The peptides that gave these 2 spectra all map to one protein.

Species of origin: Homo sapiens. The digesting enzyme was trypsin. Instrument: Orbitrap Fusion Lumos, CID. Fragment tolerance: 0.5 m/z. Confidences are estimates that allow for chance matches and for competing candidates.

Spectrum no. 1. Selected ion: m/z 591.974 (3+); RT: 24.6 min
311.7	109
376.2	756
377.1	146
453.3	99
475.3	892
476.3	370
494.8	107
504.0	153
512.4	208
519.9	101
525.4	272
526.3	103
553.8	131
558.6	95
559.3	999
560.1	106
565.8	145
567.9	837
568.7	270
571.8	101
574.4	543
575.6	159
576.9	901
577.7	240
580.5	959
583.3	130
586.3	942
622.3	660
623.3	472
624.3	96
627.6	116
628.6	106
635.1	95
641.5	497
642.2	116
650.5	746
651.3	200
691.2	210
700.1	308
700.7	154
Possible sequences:
* EAHDRAENTQFVK[TMT6plex]	confident
Marked peaks:
* 376.2 = y1
* 377.1 = y1 isotope
* 453.3 = b4 or b8-H2O++
* 475.3 = y2
* 476.3 = y2 isotope
* 576.9 = b10++
* 583.3 = y8++
* 586.3 = p-H2O+++
* 622.3 = y3
* 650.5 = b11++
* 700.1 = b12++

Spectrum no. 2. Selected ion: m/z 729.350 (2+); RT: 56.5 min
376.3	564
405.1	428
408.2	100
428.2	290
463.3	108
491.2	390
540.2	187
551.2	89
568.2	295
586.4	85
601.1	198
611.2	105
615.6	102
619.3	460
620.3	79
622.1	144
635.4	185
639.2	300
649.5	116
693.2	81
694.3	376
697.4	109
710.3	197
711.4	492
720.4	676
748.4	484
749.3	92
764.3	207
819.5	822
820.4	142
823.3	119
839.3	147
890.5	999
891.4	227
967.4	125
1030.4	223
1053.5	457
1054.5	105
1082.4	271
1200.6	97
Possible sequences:
* C[Carbamidomethyl]PFYAAEQDK[TMT6plex]	confident
Marked peaks:
* 376.3 = y1
* 405.1 = b3
* 491.2 = y2
* 540.2 = a4
* 551.2 = b4-NH3
* 568.2 = b4
* 611.2 = a5
* 619.3 = y3
* 620.3 = y3 isotope
* 639.2 = b5
* 649.5 = y9++
* 710.3 = b6
* 720.4 = p-H2O++
* 748.4 = y4
* 749.3 = y4 isotope
* 819.5 = y5
* 820.4 = y5 isotope
* 839.3 = b7
* 890.5 = y6
* 891.4 = y6 isotope
* 967.4 = b8
* 1053.5 = y7
* 1054.5 = y7 isotope
* 1082.4 = b9
* 1200.6 = y8

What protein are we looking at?
Heme oxygenase 2 (HMOX2, P30519).

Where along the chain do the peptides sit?
EAHDRAENTQFVK (43-55), CPFYAAEQDK (265-274).

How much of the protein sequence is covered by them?
Residues covered: 23; residues in the protein: 316; coverage: 7%.